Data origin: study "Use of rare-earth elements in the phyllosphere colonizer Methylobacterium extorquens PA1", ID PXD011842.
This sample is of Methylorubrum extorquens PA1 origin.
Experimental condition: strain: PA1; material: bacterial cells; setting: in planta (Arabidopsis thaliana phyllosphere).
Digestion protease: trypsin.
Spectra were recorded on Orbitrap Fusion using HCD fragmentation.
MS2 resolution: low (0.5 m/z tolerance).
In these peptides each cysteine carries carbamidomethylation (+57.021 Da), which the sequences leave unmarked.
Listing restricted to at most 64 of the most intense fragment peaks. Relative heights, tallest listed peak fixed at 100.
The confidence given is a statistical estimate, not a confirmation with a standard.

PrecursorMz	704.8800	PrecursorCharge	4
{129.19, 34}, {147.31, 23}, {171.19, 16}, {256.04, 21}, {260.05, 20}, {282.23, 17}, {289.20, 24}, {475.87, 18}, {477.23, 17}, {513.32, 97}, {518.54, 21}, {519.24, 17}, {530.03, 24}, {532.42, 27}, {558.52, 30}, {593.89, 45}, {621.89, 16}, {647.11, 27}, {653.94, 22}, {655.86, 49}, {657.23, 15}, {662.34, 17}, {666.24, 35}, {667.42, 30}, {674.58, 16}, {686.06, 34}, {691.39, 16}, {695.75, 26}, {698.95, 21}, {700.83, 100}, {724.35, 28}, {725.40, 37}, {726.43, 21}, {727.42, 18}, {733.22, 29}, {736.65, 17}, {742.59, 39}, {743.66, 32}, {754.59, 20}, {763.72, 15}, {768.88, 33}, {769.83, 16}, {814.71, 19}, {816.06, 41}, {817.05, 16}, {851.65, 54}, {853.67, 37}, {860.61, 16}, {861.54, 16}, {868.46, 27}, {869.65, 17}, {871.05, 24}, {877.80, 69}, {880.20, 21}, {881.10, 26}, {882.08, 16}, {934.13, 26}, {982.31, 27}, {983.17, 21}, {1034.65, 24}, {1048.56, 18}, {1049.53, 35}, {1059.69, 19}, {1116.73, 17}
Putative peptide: AGLRDPDKPIGSYLFAGPTGVGKTEAAK
Confidence in the match: 99%
PTMs: none
Cleavages seen: 15 of 27
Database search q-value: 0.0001
Organism: Methylorubrum extorquens
Neutral mass: 2815.491 Da
Stretches of unproven order: A1-D5, G11-Y13, P18-T19, G20-K23, T24-E25
Explained peaks:
m/z 129.19: b2 or y1-H2O
m/z 147.31: y1
m/z 289.20: y3
m/z 475.87: b9(2+)
m/z 513.32: b5
m/z 519.24: y5
m/z 530.03: y11(2+)
m/z 532.42: b10(2+)
m/z 558.52: y12(2+)
m/z 593.89: y13(2+)
m/z 686.06: b13(2+)
m/z 724.35: y15(2+) or b22(3+)
m/z 725.40: b7
m/z 726.43: b7+i
m/z 736.65: y22(3+)
m/z 742.59: b14(2+)
m/z 768.88: y23(3+)
m/z 816.06: b15(2+)
m/z 851.65: b16(2+)
m/z 853.67: b8
m/z 860.61: y9
m/z 871.05: b17-H2O(2+)
m/z 877.80: y18(2+)
m/z 880.20: b17(2+)
m/z 934.13: y19(2+)